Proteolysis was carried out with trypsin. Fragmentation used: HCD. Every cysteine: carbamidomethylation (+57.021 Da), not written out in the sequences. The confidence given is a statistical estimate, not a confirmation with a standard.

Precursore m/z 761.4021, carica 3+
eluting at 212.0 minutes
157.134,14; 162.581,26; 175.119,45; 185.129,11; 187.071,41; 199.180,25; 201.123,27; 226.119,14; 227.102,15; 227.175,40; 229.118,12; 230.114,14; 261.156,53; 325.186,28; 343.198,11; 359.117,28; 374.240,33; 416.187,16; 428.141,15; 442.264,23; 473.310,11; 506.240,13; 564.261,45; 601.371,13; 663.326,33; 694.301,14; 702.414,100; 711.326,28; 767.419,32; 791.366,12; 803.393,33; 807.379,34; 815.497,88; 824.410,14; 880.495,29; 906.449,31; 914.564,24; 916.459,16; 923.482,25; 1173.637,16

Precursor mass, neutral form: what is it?
Neutral mass: 2281.184 Da; formula: (m/z − 1.00728) × 3.

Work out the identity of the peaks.
702.414 y6 | 815.497 y7 | 261.156 y2 | 564.261 b4 | 187.071 GE internal | 807.379 b6-NH3 | 374.240 y3 | 906.449 b7-NH3 | 711.326 b5 | 359.117 GEGD internal | 923.482 b7 | 914.564 y8 | 442.264 VITQ internal | 416.187 b3-NH3 | 1173.637 y11 | 230.114 TQ internal | 694.301 b5-NH3 | 824.410 b6 | 601.371 y5 | 506.240 NMFL internal | 343.198 y6-NH3^2 | 473.310 y4

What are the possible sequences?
{"[Carbamyl]-FKNMFLVGEGDSVITQVLNK": "99%"}

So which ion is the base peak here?
For m/z 702.414, the assignment is y6: the last 6 residues (TQVLNK), charge 1+.

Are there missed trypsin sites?
Uncut after K2; total 1.